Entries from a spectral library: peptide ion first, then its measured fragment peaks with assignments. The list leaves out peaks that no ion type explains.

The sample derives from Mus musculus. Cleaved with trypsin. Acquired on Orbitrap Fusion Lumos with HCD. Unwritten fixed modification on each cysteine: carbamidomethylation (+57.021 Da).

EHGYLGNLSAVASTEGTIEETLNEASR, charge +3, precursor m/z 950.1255
175.1188;259 y1 | 187.1433;136 internal TI-CO | 201.1232;167 internal LS | 215.1387;177 internal TI | 262.1528;135 y2 |
333.1873;200 y3 | 477.2238;217 b9-H2O++ | 487.1916;150 b4 | 512.7479;157 b10-H2O++ | 521.7498;148 b10++ |
576.2708;369 y5 | 600.2820;137 b5 | 689.3597;147 y6 | 753.3296;181 b7-H2O | 771.3535;159 b7 |
790.4006;390 y7 | 884.4302;153 b8 | 919.4410;531 y8 | 1042.4897;319 b10 | 1048.4907;1000 y9 |
1141.5728;180 b11 | 1142.5671;234 b11 M+1 | 1161.5822;325 y10 | 1262.6248;151 y11 | 1319.6388;369 y12 |
1448.6880;199 y13
Probability correct: 0.99

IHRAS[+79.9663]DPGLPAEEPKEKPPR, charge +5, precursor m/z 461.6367
175.1189;327 y1 | 331.6742;228 b6-H3PO4++ | 369.2251;503 y3 | 380.6631;256 b6++ | 408.7086;583 b8-H3PO4++ |
426.2585;562 y7++ | 426.5690;370 y11+++ | 457.6986;1000 b8++ | 465.2503;205 b9-H3PO4++ | 481.7743;202 y8-H2O++ |
514.2402;214 b9++ | 555.2999;373 y9++ | 590.8193;852 y10++ | 626.3582;200 y5 | 639.3494;563 y11++ |
662.3456;237 b6-H3PO4 | 760.3154;406 b6 | 816.4091;183 b8-H3PO4 | 851.5135;453 y7 | 914.3783;305 b8 |
980.5435;141 y8
Probability correct: 0.99